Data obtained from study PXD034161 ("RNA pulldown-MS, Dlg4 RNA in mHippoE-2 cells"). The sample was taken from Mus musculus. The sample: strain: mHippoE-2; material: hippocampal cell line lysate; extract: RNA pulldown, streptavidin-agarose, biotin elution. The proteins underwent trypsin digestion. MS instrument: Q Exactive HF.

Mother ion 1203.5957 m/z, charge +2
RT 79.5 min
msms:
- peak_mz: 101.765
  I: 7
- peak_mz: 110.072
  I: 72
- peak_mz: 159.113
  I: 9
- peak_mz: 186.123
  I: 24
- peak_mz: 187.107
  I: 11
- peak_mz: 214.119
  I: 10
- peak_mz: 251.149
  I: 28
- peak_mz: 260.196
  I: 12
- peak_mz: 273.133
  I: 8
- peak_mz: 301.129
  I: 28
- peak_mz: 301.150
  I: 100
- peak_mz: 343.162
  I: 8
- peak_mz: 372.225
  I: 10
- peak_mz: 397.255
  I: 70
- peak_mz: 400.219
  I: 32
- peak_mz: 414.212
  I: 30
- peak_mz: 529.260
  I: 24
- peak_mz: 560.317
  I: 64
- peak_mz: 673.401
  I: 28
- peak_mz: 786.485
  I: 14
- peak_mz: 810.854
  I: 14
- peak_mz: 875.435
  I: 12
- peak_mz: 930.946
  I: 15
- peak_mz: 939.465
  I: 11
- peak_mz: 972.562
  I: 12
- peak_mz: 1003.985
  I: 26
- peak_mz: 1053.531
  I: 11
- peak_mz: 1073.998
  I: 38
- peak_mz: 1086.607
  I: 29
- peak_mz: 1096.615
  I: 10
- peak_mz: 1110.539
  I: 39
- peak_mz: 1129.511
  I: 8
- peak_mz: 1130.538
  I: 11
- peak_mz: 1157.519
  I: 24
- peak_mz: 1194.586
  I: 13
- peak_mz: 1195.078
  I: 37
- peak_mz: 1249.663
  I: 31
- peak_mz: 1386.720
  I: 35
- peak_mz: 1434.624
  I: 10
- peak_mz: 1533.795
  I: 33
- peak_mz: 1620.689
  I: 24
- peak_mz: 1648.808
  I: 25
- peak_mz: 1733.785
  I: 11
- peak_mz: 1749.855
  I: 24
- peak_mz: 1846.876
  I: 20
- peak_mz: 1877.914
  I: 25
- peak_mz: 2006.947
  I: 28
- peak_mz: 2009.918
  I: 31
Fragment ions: 110.072 [immonium H] | 159.113 [a2] | 186.123 [int. VN-CO] | 187.107 [b2] | 214.119 [int. VN] | 251.149 [int. HL] | 260.196 [y2] | 273.133 [int. HY-CO] | 301.129 [int. HY] | 301.150 [b3] | 343.162 [int. NVE] | 372.225 [a4] | 397.255 [y3] | 400.219 [b4] | 414.212 [int. NWL] | 529.260 [b5] | 560.317 [y4] | 673.401 [y5] | 786.485 [y6] | 810.854 [b13^2+] | 875.435 [y13^2+] | 930.946 [y14-NH3^2+] | 939.465 [y14^2+] | 972.562 [y7] | 1003.985 [y15^2+] | 1053.531 [y16^2+] | 1073.998 [b17^2+] | 1086.607 [y8] | 1110.539 [y17^2+] | 1130.538 [b18^2+] | 1157.519 [b10] | 1194.586 [precursor-H2O^2+] | 1195.078 [precursor-NH3^2+] | 1249.663 [y9] | 1386.720 [y10] | 1434.624 [b12] | 1533.795 [y11] | 1620.689 [b13] | 1648.808 [y12] | 1733.785 [b14] | 1749.855 [y13] | 1846.876 [b15] | 1877.914 [y14] | 2006.947 [y15] | 2009.918 [b16]
Peptide matches:
1. SVNVEQTDFHYNWLIYHLK (99%)
Mods: none; Calculated monoisotopic mass: 2405.1804 Da; Error: -1.5 ppm; Bonds covered: 17 of 18; Organism: Mus musculus; Precursor neutral mass: 2405.177 Da; Stretches of unproven order: S1-V2